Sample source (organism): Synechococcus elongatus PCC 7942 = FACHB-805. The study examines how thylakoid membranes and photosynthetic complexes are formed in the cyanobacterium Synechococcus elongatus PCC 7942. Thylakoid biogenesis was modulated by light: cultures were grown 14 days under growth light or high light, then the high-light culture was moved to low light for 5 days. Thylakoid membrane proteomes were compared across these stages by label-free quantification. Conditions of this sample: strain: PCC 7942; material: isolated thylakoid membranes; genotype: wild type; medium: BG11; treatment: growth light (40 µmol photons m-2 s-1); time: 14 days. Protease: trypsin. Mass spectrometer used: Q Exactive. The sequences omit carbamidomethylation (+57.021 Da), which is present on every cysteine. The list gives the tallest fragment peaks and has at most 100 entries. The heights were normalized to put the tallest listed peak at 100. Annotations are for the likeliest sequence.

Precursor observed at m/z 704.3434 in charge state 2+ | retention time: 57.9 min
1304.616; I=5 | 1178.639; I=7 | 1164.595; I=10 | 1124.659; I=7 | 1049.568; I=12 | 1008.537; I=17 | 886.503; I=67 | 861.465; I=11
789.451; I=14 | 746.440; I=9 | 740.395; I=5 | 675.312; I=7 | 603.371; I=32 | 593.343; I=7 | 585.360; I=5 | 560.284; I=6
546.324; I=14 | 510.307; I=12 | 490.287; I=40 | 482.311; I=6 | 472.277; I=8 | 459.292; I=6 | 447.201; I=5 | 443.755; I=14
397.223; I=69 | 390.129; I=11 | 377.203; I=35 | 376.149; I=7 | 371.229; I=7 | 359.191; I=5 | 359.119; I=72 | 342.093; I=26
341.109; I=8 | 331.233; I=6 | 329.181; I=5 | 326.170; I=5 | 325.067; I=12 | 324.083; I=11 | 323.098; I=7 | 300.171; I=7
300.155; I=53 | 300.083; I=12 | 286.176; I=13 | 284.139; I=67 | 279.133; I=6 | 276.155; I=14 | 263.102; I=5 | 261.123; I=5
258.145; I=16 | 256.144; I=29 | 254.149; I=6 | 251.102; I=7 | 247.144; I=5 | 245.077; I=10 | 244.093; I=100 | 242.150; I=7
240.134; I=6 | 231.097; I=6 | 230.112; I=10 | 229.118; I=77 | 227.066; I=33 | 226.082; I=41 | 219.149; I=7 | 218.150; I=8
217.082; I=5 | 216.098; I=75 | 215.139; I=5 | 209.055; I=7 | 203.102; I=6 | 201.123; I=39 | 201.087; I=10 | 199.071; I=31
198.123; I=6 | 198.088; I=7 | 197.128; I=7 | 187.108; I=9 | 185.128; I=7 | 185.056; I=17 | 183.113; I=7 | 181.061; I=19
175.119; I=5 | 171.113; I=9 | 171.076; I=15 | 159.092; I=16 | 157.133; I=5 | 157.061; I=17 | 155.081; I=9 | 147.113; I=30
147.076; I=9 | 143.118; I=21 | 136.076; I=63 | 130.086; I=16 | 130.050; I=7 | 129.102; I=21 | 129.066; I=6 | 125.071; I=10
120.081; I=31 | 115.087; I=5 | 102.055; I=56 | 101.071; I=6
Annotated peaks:
| m/z | ion |
|---|---|
| 102.055 | immonium E |
| 129.102 | y1-18 |
| 130.086 | y1-17 |
| 136.076 | immonium Y |
| 147.113 | y1 |
| 159.092 | immonium W |
| 197.128 | internal LT-18 |
| 203.102 | internal TE-28 |
| 215.139 | internal LT |
| 216.098 | a2 |
| 217.082 | internal ED-28 |
| 226.082 | b2-18 |
| 227.066 | b2-17 |
| 231.097 | internal TE |
| 244.093 | b2 |
| 245.077 | internal ED |
| 256.144 | internal PW-28 |
| 258.145 | y2-18 |
| 261.123 | internal YP |
| 276.155 | y2 |
| 284.139 | internal PW |
| 300.171 | internal WL |
| 341.109 | b3-18 |
| 342.093 | b3-17 |
| 359.119 | b3 |
| 359.191 | y3-18 |
| 376.149 | internal DYP |
| 377.203 | y3 |
| 397.223 | internal PWL |
| 443.755 | y7^2+ |
| 447.201 | internal YPW |
| 472.277 | y4-18 |
| 490.287 | y4 |
| 510.307 | internal PWLL |
| 560.284 | internal YPWL |
| 585.360 | y5-18 |
| 603.371 | y5 |
| 740.395 | internal PWLLTE |
| 789.451 | y6 |
| 886.503 | y7 |
| 1049.568 | y8 |
| 1164.595 | y9 |
Rank 1: NEDYPWLLTEK, 0.99
Mods: none; Molecular formula: C65H94N14O21; Monoisotopic mass: 1406.6718 Da; Error: +0.3 ppm; Precursor neutral mass: 1406.672 Da; Cleavage: one end was not made by the enzyme; Residues the ladder does not order: N1-E2